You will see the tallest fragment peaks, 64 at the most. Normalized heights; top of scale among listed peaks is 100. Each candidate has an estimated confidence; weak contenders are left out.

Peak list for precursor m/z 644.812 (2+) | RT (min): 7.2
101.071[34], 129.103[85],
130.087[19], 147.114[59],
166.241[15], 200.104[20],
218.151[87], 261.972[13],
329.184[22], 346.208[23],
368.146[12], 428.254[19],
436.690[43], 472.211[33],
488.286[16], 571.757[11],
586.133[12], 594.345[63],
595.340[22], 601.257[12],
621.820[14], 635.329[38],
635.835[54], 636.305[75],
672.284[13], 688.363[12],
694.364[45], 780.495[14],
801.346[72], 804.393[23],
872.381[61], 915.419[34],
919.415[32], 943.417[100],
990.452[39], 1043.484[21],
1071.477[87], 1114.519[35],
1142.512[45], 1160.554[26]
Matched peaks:
101.071 → immonium Q
129.103 → y1-H2O
130.087 → y1-NH3
147.114 → y1
200.104 → int(AQ)
218.151 → y2
329.184 → y3-NH3
346.208 → y3
436.690 → b8(2+)
472.211 → b4
488.286 → y5
571.757 → b11(2+)
601.257 → b5
636.305 → parent-NH3(2+)
672.284 → b6
688.363 → y7
801.346 → b7
872.381 → b8
915.419 → a9
943.417 → b9
1043.484 → a10
1071.477 → b10
1114.519 → y11-H2O
1142.512 → b11
Possible peptides:
1. REGEEAEAAQAK 99%
Calculated mass: 1287.6055 Da | Share of listed intensity explained: 70% | Backbone bonds with an ion: 8 of 11 | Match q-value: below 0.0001

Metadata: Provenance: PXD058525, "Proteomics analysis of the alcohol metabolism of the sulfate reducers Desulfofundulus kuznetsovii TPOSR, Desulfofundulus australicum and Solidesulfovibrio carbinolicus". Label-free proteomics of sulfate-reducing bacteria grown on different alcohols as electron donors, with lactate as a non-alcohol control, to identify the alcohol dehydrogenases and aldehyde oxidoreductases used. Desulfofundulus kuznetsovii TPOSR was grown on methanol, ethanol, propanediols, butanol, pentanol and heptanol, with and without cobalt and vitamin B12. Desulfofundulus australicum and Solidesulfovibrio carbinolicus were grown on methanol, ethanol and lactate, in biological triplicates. The digest was prepared with trypsin. Instrument and fragmentation method: Orbitrap Exploris 480, HCD.